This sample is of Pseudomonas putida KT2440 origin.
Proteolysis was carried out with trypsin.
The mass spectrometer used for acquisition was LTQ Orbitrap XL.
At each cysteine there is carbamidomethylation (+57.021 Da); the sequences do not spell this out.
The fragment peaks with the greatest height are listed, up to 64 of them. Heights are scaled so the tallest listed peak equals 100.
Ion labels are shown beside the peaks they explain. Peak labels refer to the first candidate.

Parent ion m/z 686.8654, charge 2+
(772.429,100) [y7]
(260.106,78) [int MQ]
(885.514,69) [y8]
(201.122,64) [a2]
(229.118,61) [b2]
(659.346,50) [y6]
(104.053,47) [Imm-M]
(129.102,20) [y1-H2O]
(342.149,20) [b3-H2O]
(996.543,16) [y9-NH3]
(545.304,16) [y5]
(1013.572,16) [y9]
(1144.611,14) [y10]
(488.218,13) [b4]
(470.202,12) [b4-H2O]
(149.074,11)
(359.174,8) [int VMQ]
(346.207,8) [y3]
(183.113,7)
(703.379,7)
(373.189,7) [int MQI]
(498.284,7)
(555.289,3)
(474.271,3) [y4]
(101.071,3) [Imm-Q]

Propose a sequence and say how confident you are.
EVMQIINAQQAK (confidence 99%)

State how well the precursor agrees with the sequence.
Theory gives m/z 686.8663; the error is then -1.3 ppm.

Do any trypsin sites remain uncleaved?
Zero missed sites.

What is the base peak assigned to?
That peak, m/z 772.429, is y7: the last 7 residues (INAQQAK), charge 1+.

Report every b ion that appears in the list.
b2 and b4.